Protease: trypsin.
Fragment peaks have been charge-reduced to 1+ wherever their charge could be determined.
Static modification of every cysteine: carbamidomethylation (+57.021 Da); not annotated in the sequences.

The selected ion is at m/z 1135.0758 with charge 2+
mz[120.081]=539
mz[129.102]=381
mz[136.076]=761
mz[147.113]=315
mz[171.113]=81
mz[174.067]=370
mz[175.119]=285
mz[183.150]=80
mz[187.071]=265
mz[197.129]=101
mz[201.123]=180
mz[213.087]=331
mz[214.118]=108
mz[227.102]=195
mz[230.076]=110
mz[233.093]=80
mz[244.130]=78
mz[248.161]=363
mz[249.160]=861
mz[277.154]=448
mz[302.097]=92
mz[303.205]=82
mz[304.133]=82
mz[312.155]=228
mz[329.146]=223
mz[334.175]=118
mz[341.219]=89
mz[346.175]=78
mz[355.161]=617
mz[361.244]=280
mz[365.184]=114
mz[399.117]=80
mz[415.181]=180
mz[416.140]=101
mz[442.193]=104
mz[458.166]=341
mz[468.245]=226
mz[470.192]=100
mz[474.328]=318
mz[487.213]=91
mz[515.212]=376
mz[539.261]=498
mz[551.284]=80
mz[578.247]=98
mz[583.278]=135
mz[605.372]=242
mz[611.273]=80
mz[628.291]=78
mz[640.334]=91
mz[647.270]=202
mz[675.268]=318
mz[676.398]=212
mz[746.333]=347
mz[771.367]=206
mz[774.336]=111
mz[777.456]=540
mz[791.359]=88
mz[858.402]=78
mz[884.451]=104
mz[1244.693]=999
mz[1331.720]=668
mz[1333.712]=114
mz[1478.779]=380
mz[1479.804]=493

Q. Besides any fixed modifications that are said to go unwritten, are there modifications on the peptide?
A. No modifications to list.

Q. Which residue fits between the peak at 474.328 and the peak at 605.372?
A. They sit 131.044 apart, and that matches methionine (M) (residue mass 131.040).

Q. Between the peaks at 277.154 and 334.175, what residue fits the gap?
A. The gap is 57.021, which matches glycine (G), residue mass 57.021.

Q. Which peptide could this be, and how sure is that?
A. YLGEDNVFSPEQITAMLLTK - 0.99

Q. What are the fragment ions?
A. immonium F 120.08, y1-H2O 129.10, immonium Y 136.08, y1 147.11, int. LG 171.11, int. GE 187.07, int. NV 214.12, int. PE 227.10, int. DN 230.08, y2 248.16, a2 249.16, b2 277.15, int. GED 302.10, int. TAM 304.13, int. DNV 329.15, b3 334.18, int. PEQ 355.16, y3 361.24, int. LGED 415.18, int. GEDN 416.14, int. SPEQ 442.19, int. PEQI 468.25, y4 474.33, b5 578.25, y5 605.37, int. PEQITA 640.33, b6-NH3 675.27, y6 676.40, b7-NH3 774.34, y7 777.46, b7 791.36, y11 1244.69, y12 1331.72, y13 1478.78

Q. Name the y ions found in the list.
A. y1, y2, y3, y4, y5, y6, y7, y11, y12 and y13.

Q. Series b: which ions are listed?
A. b2, b3, b5 and b7.

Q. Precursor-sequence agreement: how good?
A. With a calculated m/z of 1135.0747, the error comes to +1.0 ppm.